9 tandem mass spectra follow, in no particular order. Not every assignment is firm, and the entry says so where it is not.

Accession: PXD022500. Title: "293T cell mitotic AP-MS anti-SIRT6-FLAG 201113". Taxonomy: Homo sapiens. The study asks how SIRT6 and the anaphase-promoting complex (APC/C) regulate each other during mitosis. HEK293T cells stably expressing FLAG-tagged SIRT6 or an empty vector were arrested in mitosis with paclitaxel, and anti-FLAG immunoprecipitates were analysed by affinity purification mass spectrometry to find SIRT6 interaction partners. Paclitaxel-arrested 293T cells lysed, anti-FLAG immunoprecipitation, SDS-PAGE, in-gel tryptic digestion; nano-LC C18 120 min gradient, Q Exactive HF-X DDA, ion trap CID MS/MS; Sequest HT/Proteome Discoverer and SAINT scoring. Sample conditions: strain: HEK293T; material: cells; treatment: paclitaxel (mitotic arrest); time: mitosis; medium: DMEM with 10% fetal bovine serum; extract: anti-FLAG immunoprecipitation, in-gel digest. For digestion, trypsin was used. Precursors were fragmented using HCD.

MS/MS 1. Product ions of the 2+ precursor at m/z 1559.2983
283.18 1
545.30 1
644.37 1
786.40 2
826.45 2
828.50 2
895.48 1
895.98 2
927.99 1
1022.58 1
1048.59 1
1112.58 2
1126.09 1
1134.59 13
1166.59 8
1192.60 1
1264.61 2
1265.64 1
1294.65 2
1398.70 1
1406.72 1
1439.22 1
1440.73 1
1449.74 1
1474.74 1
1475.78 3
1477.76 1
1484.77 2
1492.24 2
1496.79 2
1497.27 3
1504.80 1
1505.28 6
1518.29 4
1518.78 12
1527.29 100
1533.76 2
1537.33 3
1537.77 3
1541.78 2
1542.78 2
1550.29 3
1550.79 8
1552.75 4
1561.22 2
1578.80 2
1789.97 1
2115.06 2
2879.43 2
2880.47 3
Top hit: [+57.0215]-GLAPKFDTTFESARPTQTHM[+15.9949]ALVQLER - doubtful, 20%; GLAPK[+57.0215]FDTTFESARPTQTHM[+15.9949]ALVQLER - doubtful, 10%; anything else - leaning, 70%
Fragment matches (first sequence): 1527.29 [p-CH4SO^2+], 1134.59 [y20-CH4SO^2+], 1166.59 [y20^2+], 1550.79 [p-NH3^2+], 1550.29 [p-H2O^2+], 1264.61 [b11], 786.40 [b7], 1578.80 [b14], 828.50 [y7], 1112.58 [y9], 1398.70 [b25-H2O^2+], 1048.59 [y9-CH4SO], 1789.97 [y16-CH4SO], 545.30 [y4], 644.37 [y5]

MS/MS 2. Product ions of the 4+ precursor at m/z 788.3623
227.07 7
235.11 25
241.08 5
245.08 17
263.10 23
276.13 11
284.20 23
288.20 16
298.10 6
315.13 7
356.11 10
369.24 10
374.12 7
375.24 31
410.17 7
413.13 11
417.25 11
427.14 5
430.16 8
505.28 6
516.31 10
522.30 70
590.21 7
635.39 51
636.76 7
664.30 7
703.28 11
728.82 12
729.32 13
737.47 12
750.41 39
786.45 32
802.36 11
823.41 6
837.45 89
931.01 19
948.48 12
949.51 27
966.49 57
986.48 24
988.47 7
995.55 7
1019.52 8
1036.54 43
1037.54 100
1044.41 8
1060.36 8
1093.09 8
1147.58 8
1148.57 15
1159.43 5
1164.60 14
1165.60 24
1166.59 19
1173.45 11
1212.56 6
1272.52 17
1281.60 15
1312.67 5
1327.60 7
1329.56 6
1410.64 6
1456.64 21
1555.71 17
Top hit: ALVLDC[+71.0371]HYPEDEVGQEDEAESDIFSIR - leaning, 70%; anything else - doubtful, 30%
Fragment matches: 837.45 [y7], 522.30 [y4], 966.49 [y8], 635.39 [y5], 750.41 [y6], 375.24 [y3], 235.11 [int. FS], 986.48 [b8], 284.20 [b3], 1456.64 [b12], 1555.71 [b13], 245.08 [int. ED], 288.20 [y2], 1281.60 [y11], 1148.57 [y10-H2O], 729.32 [b12^2+ M+1], 948.48 [y8-H2O], 728.82 [b12^2+], 356.11 [int. EDE-H2O], 1019.52 [y9-H2O], 430.16 [int. GQED], 1327.60 [b11], 227.07 [int. ED-H2O], 664.30 [b11^2+], 590.21 [int. DC[+71.0371]HY], 374.12 [int. EDE], 315.13 [int. GQE], 1212.56 [b10], 823.41 [b7], 505.28 [y4-NH3], 1410.64 [y12], 427.14 [int. DC[+71.0371]H]

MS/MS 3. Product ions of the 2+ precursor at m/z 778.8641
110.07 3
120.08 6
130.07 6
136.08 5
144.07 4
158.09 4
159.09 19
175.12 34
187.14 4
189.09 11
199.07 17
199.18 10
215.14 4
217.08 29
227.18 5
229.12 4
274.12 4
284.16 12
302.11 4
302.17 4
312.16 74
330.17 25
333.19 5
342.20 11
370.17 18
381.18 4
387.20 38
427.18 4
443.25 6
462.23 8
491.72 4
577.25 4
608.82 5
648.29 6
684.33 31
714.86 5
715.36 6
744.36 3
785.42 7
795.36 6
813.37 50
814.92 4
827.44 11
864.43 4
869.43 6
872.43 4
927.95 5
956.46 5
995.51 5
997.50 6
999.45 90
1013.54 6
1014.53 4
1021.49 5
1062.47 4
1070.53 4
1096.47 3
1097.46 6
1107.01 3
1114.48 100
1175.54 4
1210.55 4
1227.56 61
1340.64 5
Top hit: DTILDWED[-18.0106]SLPDR - leaning, 70%; DTILDWEDS[-18.0106]LPDR - doubtful, 15%
Organism: Homo sapiens
Fragment matches (first sequence): 1114.48 [y9], 999.45 [y8], 312.16 [b3-H2O], 1227.56 [y10], 813.37 [y7], 387.20 [y3], 175.12 [y1], 684.33 [y6], 217.08 [b2], 330.17 [b3], 159.09 [Imm-W], 370.17 [y3-NH3], 199.07 [b2-H2O], 342.20 [int. ILD], 189.09 [a2], 199.18 [int. IL-CO], 795.36 [y7-H2O], 443.25 [b4], 1097.46 [y9-NH3], 1340.64 [y11], 227.18 [int. IL], 491.72 [y8-NH3^2+], 187.14 [int. TI-CO], 158.09 [y1-NH3], 274.12 [int. DW-CO], 215.14 [int. TI], 302.11 [int. DW], 229.12 [int. LD], 302.17 [a3], 427.18 [int. ED[-18.0106]SL], 1096.47 [y9-H2O]

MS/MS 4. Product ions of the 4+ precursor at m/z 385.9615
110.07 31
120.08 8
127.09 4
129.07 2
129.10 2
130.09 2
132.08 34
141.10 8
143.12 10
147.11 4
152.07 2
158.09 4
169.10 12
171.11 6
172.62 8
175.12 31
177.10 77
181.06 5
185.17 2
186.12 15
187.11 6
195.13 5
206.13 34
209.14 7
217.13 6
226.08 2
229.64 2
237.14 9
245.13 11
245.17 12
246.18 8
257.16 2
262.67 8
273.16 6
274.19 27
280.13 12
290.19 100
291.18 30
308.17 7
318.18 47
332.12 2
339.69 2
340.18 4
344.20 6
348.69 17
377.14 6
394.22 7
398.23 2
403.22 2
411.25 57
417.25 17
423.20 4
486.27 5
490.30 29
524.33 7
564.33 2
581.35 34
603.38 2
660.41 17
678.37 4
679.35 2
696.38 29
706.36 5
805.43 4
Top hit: [+57.0215]-FLVSQNVDGLHVR - leaning, 70%; anything else - doubtful, 30%
Fragment matches: 290.19 [a2], 177.10 [a1], 411.25 [y3], 318.18 [b2], 581.35 [y5], 206.13 [y3^2+], 175.12 [y1], 110.07 [Imm-H], 291.18 [y5^2+], 696.38 [y6], 274.19 [y2], 348.69 [y6^2+], 417.25 [b3], 169.10 [int. VS-H2O], 143.12 [int. GL-CO], 237.14 [int. HV], 262.67 [y4^2+], 120.08 [Imm-F], 394.22 [y3-NH3], 209.14 [int. HV-CO], 524.33 [y4], 308.17 [int. GLH], 187.11 [int. VS], 171.11 [int. GL], 486.27 [b4-H2O], 678.37 [y6-H2O], 340.18 [y6-NH3^2+], 158.09 [y1-NH3], 423.20 [int. DGLH], 679.35 [y6-NH3], 398.23 [y7^2+], 339.69 [y6-H2O^2+], 564.33 [y5-NH3], 257.16 [y2-NH3]

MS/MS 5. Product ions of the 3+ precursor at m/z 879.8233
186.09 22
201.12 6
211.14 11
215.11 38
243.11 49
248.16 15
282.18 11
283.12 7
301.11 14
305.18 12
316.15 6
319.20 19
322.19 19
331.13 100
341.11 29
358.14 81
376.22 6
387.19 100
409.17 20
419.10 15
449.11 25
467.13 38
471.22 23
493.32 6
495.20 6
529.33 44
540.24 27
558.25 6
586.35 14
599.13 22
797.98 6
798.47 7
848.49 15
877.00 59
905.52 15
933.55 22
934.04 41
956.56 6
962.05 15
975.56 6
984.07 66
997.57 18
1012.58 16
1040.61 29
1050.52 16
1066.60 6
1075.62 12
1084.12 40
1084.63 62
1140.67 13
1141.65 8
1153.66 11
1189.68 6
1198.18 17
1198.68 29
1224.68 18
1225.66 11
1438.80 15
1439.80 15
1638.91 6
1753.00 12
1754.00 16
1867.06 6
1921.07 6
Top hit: [+57.0215]-NADLSITLGTSLQIRPSGNLPLATK - tentative, 50%; anything else - tentative, 50%
Fragment matches: 358.14 [b3], 984.07 [y19^2+], 1084.63 [y21^2+ M+1], 877.00 [y17^2+], 243.11 [b2], 529.33 [y5], 1084.12 [y21^2+], 215.11 [a2], 1040.61 [y20^2+], 341.11 [b3-NH3], 1198.68 [y23^2+ M+1], 540.24 [b5-H2O], 471.22 [b4], 933.55 [y18^2+], 319.20 [y3], 997.57 [y10], 1198.18 [y23^2+], 1754.00 [y17 M+1], 848.49 [y16^2+], 248.16 [y2], 1140.67 [y22^2+], 1075.62 [y21-NH3^2+], 1753.00 [y17], 211.14 [int. LP], 282.18 [int. PLA], 1153.66 [y11], 201.12 [int. LS], 975.56 [y19-NH3^2+], 316.15 [int. DLS], 558.25 [b5]

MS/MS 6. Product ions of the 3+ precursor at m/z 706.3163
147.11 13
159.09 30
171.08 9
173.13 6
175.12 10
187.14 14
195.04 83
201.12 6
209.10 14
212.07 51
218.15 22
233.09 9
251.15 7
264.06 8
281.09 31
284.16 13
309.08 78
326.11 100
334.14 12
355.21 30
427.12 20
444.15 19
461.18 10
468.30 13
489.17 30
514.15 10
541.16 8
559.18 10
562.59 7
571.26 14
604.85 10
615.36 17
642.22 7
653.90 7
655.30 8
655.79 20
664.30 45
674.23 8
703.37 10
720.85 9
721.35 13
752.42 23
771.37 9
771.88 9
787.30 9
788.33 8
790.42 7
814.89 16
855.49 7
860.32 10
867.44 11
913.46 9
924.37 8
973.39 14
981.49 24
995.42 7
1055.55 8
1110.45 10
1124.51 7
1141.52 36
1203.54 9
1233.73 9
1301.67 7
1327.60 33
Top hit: N[-17.0265]NNYSTIWC[+57.0215]NDHFIHAK - doubtful, 35%; NN[-17.0265]NYSTIWC[+57.0215]NDHFIHAK - doubtful, 35%; anything else - doubtful, 30%
Fragment matches (first sequence): 326.11 [b3], 195.04 [b2-NH3], 309.08 [b3-NH3], 212.07 [b2], 664.30 [y10^2+], 1141.52 [y9], 1327.60 [y10], 489.17 [b4], 355.21 [y3], 159.09 [Imm-W], 981.49 [y8], 752.42 [y6], 218.15 [y2], 655.79 [y10-NH3^2+], 615.36 [y5], 814.89 [y13^2+], 209.10 [int. HA], 571.26 [y9^2+], 468.30 [y4], 147.11 [y1], 721.35 [y11^2+ M+1], 867.44 [y7], 559.18 [b5-NH3], 461.18 [a4], 720.85 [y11^2+], 771.37 [y12^2+], 655.30 [y10-H2O^2+], 251.15 [int. IH], 201.12 [y2-NH3]

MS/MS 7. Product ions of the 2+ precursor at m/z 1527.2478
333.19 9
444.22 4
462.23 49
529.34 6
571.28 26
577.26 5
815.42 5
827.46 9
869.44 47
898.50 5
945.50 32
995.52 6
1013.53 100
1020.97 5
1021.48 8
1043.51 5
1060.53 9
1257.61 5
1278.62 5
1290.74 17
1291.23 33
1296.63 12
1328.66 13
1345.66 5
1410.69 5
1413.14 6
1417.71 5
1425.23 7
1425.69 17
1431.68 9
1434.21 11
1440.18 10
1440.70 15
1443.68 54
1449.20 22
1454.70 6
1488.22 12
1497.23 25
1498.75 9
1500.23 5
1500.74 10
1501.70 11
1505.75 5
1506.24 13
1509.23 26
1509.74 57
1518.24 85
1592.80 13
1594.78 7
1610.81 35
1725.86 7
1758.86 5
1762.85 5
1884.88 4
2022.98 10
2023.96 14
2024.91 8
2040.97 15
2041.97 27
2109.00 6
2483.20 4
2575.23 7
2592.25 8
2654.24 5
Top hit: GELRDTILDWEDSLPD[-18.0106]RDLALADEASR - leaning, 75%; GELRDTILDWEDS[-18.0106]LPDRDLALADEASR - doubtful, 10%; anything else - doubtful, 15%
Organism: Homo sapiens
Fragment matches (first sequence): 1013.53 [b9], 1518.24 [p-H2O^2+], 1443.68 [b12], 462.23 [y4], 1610.81 [y15], 945.50 [y9], 2041.97 [y18 M+1], 571.28 [b5], 2040.97 [y18], 1328.66 [b11], 1592.80 [y15-H2O], 1296.63 [b23^2+], 1434.21 [y25^2+], 1440.18 [b26^2+], 333.19 [y3], 1431.68 [b26-NH3^2+], 1060.53 [y10], 2592.25 [b23], 2575.23 [b23-NH3], 1725.86 [y16], 2109.00 [b18], 995.52 [b9-H2O], 1043.51 [y10-NH3], 1410.69 [y13], 898.50 [b8], 577.26 [y5], 444.22 [y4-H2O], 2483.20 [y22]

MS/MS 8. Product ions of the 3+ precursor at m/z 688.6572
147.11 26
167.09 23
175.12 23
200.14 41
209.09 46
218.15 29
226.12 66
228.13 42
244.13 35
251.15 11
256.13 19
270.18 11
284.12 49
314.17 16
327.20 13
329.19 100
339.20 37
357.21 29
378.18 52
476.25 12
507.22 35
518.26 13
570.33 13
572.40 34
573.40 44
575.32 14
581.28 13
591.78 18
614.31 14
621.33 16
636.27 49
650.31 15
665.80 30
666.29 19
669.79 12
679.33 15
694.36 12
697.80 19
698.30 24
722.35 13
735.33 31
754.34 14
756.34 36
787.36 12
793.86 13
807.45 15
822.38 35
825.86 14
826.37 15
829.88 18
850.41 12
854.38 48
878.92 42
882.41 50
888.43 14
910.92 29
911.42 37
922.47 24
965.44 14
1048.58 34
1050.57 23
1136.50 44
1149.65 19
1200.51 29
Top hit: unassigned

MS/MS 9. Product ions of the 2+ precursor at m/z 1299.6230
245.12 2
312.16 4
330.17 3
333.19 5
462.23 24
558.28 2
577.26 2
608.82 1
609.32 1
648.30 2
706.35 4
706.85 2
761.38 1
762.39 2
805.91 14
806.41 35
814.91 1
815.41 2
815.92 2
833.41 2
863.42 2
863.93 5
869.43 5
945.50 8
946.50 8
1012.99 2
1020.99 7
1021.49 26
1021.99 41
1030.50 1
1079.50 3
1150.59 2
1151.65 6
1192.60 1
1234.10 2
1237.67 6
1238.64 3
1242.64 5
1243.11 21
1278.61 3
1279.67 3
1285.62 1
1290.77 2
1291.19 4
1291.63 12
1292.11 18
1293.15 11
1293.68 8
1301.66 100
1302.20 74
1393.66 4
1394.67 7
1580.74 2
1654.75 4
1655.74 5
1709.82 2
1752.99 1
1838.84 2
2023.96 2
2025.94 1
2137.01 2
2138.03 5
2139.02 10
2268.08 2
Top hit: DTILDWEDSLPD[-18.0106]RDLALADEASR - leaning, 80%; DTILDWEDSLPDRD[-18.0106]LALADEASR - doubtful, 5%; anything else - doubtful, 15%
Organism: Homo sapiens
Fragment matches (first sequence): 462.23 [y4], 805.91 [y15^2+], 946.50 [y9 M+1], 945.50 [y9], 1020.99 [y18^2+], 333.19 [y3], 1393.66 [y13-NH3], 312.16 [b3-H2O], 330.17 [b3], 577.26 [y5], 762.39 [y14^2+], 863.42 [y16^2+], 648.30 [y6], 245.12 [y2-NH3], 558.28 [b5], 2137.01 [b19], 609.32 [y11^2+ M+1], 761.38 [y7], 608.82 [y11^2+]